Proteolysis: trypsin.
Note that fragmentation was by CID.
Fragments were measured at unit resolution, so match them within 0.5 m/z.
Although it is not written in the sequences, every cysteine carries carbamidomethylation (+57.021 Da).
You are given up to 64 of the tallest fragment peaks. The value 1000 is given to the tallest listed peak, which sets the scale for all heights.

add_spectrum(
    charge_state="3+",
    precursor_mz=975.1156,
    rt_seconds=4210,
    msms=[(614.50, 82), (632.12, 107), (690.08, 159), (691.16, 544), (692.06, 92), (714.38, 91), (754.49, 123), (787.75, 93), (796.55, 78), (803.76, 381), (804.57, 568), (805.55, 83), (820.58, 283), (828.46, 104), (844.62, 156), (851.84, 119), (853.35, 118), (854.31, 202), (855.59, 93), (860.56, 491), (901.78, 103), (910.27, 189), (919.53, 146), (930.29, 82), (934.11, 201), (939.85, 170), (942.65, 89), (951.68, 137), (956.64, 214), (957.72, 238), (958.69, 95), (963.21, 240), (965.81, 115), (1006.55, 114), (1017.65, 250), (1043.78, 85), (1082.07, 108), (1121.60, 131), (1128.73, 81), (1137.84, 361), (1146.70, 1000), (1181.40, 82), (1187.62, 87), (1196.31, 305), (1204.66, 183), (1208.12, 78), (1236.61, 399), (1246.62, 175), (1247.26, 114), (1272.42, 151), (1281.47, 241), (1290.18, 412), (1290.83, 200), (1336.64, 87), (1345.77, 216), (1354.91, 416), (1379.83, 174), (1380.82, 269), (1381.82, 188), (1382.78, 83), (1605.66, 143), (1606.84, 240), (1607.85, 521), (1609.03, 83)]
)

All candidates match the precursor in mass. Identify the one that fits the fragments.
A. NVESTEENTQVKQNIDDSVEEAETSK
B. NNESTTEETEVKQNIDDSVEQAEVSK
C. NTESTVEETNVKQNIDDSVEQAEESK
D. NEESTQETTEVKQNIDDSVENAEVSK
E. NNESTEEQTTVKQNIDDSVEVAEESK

Best fit: C
Matched b and y fragment ions: 3 for A, 4 for B, 24 for C, 3 for D and 5 for E.

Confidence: 99%
Identified fragments: 1146.70 [y20(2+)]; 691.16 [y6]; 860.56 [y15(2+)]; 1354.91 [y24(2+)]; 1290.18 [y23(2+)]; 1236.61 [y11]; 1196.31 [y21(2+)]; 820.58 [y7]; 1017.65 [y18(2+)]; 1281.47 [b23(2+) or y23-18(2+)]; 1345.77 [b24(2+) or y24-18(2+)]; 910.27 [y16(2+)]; 1204.66 [b11]; 1246.62 [y22(2+)]; 844.62 [b15(2+)]; 919.53 [y8]; 1121.60 [y10]; 1006.55 [y9]; 1082.07 [y19(2+)]; 692.06 [y6 M+1]; 1043.78 [b19-18(2+)]; 1181.40 [b21(2+)]; 796.55 [y14(2+)]